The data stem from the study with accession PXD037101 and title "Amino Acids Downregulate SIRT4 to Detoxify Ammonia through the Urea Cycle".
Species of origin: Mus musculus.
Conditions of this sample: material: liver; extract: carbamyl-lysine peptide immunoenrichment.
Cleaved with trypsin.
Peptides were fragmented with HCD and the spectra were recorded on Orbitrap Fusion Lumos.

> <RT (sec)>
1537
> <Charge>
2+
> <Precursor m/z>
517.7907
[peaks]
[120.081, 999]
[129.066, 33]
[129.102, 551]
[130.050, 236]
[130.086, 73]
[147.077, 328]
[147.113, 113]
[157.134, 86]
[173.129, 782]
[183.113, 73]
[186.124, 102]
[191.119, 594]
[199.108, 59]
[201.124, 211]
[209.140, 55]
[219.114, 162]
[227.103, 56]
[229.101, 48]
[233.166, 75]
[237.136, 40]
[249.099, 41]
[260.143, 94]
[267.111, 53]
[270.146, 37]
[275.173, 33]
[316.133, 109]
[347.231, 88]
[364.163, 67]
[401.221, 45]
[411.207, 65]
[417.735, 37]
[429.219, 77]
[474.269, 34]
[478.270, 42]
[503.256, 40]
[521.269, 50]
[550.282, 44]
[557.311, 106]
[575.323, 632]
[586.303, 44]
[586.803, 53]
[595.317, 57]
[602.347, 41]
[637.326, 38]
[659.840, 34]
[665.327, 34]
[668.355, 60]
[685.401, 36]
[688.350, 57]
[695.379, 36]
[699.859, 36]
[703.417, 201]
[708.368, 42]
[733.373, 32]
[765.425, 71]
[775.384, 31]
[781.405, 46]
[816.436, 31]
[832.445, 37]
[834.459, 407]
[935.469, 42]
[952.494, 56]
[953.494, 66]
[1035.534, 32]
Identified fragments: {"y1 +K": 147.113, "y3 +SL": 347.231, "y4 +M": 478.270, "y5 +P": 575.323, "y6 +K": 703.417, "y7 +M": 834.459, "y7++": 417.735, "b2 +SI": 201.124, "b5 +MKP": 557.311, "b6 +M": 688.350, "b7 +S": 775.384, "y1-H2O": 129.102, "y1-NH3": 130.086, "y6-H2O": 685.401, "b2-H2O": 183.113, "a2": 173.129, "int PMS": 316.133, "int PMSL": 429.219}
Top hit: SIMKPMSLK, probability 99%
Modified residues: none
Backbone bonds with an ion: 7 of 8
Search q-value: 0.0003
Source protein: 3-hydroxyanthranilate 3,4-dioxygenase (Haao, Q78JT3)
Protein's organism: Mus musculus
Measured neutral mass: 1033.567 Da
Residues the ladder does not order: S1-I2